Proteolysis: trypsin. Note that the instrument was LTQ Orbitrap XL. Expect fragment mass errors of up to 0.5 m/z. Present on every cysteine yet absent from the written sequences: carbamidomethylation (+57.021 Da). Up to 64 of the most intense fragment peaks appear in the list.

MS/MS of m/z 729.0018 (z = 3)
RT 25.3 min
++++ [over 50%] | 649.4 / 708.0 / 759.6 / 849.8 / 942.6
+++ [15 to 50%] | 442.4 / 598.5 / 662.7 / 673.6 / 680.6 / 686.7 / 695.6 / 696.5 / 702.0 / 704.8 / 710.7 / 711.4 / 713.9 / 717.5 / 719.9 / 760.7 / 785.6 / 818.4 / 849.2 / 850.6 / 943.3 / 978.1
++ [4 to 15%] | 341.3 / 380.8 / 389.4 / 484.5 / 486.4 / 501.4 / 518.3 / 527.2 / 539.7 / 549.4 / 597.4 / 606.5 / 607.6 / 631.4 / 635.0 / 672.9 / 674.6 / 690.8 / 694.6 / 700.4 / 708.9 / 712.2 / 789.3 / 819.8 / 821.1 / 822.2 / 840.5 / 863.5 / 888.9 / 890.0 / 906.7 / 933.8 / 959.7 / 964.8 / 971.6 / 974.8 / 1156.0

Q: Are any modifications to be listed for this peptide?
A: Yes, specifically oxidation on M11 and oxidation on M16.

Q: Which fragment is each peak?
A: {"y4": 549.4, "y6": 759.6, "y11^2+": 673.6, "y13^2+": 785.6, "y14^2+": 821.1, "y15^2+": 849.8, "y16^2+": 942.6, "y17^2+": 978.1, "b11^2+": 606.5, "b13^2+": 713.9, "b5-18": 527.2, "b11-18^2+": 597.4, "b13-18^2+": 704.8, "b8 or y15-18^2+": 840.5, "y6 isotope": 760.7}

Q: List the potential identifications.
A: ETAWGASHHSM(+15.99)SQPIM(+15.99)VQR
Chance of being right: 98%
Close rivals: n/a